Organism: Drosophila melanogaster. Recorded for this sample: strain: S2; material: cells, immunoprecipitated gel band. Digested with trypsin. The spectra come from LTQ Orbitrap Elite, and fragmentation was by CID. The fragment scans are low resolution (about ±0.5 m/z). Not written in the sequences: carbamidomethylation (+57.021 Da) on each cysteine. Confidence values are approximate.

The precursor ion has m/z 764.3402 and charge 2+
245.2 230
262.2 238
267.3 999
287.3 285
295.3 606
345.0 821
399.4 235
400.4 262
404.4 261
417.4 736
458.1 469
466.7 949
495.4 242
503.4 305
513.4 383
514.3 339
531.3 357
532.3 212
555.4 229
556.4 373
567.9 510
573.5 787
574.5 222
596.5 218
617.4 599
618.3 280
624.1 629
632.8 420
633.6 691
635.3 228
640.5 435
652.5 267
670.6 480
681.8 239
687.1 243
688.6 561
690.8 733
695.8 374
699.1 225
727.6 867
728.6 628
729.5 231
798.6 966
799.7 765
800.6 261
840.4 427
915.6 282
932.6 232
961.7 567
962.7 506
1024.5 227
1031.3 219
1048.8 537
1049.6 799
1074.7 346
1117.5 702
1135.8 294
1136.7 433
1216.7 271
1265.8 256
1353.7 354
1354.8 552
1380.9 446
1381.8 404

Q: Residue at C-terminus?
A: That is arginine (R).

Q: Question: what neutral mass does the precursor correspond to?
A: Taking the proton mass 1.00728 off the m/z and then multiplying by 2 gives 1526.666 Da.

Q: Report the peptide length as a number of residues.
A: Its length is 12 residues.

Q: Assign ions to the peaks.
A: a(2) = 267.3, y(2)-NH3 = 287.3, b(2) = 295.3, y(3)-H2O = 399.4, y(3)-NH3 = 400.4, y(3) = 417.4, y(4)-H2O = 555.4, y(9)++ = 567.9, y(4) = 573.5, y(4) M+1 = 574.5, b(5) = 596.5, y(10)++ = 617.4, y(5) = 688.6, y(11)++ = 699.1, b(7) = 840.4, y(7)-NH3 = 915.6, y(7) = 932.6, y(10)-NH3 = 1216.7, b(11) = 1353.7

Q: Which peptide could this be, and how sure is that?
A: MYVSDEDDRLER [99%]